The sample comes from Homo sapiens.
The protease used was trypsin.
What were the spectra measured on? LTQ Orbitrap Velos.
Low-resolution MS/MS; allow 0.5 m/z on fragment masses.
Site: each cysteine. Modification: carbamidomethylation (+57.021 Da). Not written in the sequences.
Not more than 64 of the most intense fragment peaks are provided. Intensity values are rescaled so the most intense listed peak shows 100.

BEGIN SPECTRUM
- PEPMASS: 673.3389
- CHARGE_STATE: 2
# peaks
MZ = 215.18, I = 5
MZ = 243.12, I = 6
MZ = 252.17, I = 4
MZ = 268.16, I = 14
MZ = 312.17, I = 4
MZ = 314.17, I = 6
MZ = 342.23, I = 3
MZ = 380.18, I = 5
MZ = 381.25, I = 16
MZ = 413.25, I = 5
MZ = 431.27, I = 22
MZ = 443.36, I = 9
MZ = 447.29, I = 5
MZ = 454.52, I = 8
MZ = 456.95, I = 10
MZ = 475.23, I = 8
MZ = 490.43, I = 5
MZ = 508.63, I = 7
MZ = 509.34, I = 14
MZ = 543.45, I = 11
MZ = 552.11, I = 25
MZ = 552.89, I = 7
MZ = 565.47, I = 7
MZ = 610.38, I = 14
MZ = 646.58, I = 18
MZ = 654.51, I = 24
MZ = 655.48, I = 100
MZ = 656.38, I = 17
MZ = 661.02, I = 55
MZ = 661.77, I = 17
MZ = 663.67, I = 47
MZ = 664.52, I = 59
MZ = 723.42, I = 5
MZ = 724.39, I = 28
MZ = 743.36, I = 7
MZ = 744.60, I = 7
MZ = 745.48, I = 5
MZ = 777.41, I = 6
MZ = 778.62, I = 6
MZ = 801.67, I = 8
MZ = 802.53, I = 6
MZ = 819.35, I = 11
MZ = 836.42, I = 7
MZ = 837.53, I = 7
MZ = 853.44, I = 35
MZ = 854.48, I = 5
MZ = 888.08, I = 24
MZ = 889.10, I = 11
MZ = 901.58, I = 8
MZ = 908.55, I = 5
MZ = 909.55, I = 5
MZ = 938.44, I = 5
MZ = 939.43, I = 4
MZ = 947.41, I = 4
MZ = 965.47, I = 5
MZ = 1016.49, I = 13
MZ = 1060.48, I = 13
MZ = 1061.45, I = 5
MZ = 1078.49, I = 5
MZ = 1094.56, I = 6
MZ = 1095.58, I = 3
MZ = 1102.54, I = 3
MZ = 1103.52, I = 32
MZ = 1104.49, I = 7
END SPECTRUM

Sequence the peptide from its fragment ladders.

The precursor at m/z 673.3389 with charge 2+ has a neutral mass of 1344.663 Da.

y ladder, read from the C-terminal end, beginning with water plus a proton (19.018):
y 268.16: +249.14 = residues not identified by this step
y 381.25: +113.09 = L/I
y 509.34: +128.09 = K/Q
y 610.38: +101.04 = T
y 724.39: +114.01 = N
y 853.44: +129.05 = E
y 1016.49: +163.05 = Y
y 1103.52: +87.03 = S
Final y -> MH+: 242.15 = maybe E + L/I, or K/Q + N; order not shown

From the N-terminus, the b series, with one proton (1.007) as its origin:
b2 243.12: +242.11 = maybe E + L/I, or K/Q + N; order not shown
b 965.47: +722.35 = residues not identified by this step
b 1078.49: +113.02 = L/I
From the final b ion to the full peptide (MH+, water subtracted): 249.17 = residues not identified by this step

From these steps alone: (242.11 Da)SYENT(K/Q)L(249.14 Da). L stands for leucine or isoleucine, which have the same mass.

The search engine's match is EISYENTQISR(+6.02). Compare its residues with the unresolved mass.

242.11 = EI (calculated 242.127)
249.14 = SR(+6.02) (calculated 249.153)
The peptide's calculated mass is 1344.662 Da.

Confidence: confident
Fragment annotation: a(2) = 215.18, b(2) = 243.12, y(2) = 268.16, b(3)-H2O = 312.17, y(3) = 381.25, b(4)-H2O = 475.23, y(4) = 509.34, y(9)-H2O++ = 543.45, y(5) = 610.38, parent-H2O++ = 664.52, y(6) = 724.39, b(7)-H2O = 819.35, y(7)-NH3 = 836.42, y(7) = 853.44, y(7) isotope = 854.48, b(8)-H2O = 947.41, b(8) = 965.47, y(8) = 1016.49, b(9)-H2O = 1060.48, b(9) = 1078.49, y(9) = 1103.52, y(9) isotope = 1104.49